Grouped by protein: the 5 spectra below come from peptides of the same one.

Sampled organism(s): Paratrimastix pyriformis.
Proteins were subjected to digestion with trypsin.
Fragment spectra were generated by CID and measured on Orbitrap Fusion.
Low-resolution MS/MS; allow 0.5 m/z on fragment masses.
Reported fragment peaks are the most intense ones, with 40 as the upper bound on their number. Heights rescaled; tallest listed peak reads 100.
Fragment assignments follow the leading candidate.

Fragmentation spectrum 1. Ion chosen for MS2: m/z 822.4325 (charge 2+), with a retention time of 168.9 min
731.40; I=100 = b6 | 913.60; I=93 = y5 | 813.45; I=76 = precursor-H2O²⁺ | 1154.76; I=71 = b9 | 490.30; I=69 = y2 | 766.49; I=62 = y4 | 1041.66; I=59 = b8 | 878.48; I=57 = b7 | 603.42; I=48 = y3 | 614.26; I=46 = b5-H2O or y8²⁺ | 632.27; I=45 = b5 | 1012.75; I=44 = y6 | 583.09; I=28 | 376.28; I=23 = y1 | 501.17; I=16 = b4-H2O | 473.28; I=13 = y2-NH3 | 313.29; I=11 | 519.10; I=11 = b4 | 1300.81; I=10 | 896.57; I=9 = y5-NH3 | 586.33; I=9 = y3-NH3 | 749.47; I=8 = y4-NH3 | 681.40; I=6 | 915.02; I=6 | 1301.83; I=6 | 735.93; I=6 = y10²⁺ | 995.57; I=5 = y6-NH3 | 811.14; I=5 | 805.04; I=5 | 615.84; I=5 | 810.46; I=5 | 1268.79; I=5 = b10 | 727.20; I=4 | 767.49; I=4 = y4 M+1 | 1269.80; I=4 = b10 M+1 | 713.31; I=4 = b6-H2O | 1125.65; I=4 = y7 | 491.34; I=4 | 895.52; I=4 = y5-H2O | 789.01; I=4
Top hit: [Acetyl]-MEDTLVFYLNK[TMT6plex]
Match confidence: near certain, 99%

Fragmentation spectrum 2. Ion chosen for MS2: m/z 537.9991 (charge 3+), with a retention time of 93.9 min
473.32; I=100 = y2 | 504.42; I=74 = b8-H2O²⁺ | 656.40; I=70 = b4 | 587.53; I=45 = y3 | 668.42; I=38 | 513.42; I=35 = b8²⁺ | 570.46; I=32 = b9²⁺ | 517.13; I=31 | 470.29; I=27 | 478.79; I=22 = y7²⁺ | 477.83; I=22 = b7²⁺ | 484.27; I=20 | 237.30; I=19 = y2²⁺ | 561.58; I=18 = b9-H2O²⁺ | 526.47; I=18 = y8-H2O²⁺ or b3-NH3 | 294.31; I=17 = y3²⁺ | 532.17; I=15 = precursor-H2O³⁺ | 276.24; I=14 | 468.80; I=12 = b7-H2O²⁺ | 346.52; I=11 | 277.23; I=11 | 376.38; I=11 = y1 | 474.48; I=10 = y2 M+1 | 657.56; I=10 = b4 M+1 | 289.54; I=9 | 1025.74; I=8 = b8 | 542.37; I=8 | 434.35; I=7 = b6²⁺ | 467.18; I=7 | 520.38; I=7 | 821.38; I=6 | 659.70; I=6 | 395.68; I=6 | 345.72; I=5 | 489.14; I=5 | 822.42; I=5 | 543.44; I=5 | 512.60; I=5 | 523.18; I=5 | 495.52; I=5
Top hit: [TMT6plex]-VTLLPNSANPK[TMT6plex]
Match confidence: near certain, 99%

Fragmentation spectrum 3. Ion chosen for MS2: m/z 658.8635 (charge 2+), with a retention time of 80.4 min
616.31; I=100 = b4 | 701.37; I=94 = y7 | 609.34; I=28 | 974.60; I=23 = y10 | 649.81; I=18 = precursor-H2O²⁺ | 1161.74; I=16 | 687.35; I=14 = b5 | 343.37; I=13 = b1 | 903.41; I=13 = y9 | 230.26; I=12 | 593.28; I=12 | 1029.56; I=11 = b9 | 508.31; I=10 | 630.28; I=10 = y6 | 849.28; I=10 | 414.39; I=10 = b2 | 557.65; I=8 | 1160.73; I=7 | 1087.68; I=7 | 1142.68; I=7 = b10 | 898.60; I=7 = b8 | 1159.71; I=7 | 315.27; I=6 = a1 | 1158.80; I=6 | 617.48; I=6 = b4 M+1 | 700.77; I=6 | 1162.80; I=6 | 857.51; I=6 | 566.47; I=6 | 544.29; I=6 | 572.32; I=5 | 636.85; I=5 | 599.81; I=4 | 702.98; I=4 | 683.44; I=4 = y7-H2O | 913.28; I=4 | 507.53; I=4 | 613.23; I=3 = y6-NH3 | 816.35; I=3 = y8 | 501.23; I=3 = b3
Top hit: [TMT6plex]-LASDAPGGMIR
Match confidence: near certain, 99%

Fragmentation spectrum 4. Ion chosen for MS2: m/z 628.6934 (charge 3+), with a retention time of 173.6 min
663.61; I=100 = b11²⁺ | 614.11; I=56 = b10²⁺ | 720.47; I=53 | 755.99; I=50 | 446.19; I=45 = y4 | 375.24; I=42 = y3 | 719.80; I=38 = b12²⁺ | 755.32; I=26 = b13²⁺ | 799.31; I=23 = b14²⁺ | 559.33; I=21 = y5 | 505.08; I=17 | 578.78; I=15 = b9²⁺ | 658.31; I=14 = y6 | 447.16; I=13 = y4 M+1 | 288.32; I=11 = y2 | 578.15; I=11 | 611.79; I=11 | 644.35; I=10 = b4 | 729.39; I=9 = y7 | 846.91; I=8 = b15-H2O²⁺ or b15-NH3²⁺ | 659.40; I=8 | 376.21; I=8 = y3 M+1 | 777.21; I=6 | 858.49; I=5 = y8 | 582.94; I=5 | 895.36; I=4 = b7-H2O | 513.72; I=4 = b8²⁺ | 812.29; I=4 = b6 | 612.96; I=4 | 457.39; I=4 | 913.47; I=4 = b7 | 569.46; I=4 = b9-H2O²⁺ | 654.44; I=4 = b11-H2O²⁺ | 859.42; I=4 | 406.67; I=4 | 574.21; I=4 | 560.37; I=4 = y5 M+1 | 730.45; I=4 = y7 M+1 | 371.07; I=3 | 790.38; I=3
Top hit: [TMT6plex]-DLADPATLEAVLASLR
Match confidence: near certain, 99%

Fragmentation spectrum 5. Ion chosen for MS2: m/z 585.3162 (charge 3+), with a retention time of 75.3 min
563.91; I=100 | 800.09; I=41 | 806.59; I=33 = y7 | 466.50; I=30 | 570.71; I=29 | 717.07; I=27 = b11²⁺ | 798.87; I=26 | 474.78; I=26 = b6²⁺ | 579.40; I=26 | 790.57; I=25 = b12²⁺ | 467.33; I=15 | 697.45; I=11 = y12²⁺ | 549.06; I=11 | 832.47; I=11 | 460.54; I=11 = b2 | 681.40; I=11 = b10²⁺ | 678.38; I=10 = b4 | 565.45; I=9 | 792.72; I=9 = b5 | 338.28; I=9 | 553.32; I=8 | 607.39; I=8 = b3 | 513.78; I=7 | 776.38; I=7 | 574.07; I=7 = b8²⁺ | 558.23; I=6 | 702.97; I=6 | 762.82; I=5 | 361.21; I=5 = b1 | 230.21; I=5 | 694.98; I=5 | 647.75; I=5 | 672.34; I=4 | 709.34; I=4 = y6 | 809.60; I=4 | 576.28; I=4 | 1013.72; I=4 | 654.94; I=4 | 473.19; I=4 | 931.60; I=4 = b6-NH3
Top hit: [TMT6plex]-MVFANRPTNTAFR
Match confidence: near certain, 99%

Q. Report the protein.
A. Xanthine dehydrogenase (PAPYR_3035, A0ABQ8USU5).

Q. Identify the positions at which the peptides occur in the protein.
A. MEDTLVFYLNK (1-11), DLADPATLEAVLASLR (482-497), LASDAPGGMIR (502-512), MVFANRPTNTAFR (903-915), VTLLPNSANPK (1324-1334).

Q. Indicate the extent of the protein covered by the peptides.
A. Coverage: 62 of 1432 residues, 4%.